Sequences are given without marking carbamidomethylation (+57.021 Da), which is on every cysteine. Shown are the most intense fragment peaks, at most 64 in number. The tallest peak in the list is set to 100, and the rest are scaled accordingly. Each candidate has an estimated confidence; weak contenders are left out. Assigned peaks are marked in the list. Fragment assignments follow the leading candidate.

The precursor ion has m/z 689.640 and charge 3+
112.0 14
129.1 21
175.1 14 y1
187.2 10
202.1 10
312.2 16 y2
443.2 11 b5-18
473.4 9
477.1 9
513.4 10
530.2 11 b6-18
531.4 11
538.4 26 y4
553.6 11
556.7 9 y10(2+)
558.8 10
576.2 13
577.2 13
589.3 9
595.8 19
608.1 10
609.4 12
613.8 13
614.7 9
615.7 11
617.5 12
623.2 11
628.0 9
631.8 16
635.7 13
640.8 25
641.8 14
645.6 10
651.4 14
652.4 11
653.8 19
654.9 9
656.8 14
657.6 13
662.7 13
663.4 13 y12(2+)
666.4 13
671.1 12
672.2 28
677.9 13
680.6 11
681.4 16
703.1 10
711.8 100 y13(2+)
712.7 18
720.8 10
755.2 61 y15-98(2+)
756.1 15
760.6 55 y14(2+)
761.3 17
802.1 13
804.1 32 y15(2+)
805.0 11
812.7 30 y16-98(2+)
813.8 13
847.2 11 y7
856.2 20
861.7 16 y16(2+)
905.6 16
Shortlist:
1) GSNSDSPPGRPAPAAS(+79.97)PEHR: 99%
Chemical formula: C81H128N29O33P
Bond coverage: 10 of 19
From protein: Ankyrin repeat domain-containing protein 63 (ANKRD63, C9JTQ0)
Neutral mass: 2065.898 Da
Residues the ladder does not order: G1-S4, G9-R10, P11-P13, A14-S16, P17-E18

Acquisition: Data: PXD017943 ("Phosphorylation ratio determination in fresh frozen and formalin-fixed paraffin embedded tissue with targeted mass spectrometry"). organism=Homo sapiens. The sample: material: fresh frozen brain tissue; clinical group: normal brain. Spectra from Orbitrap Fusion Lumos. Fragment tolerance: 0.5 m/z.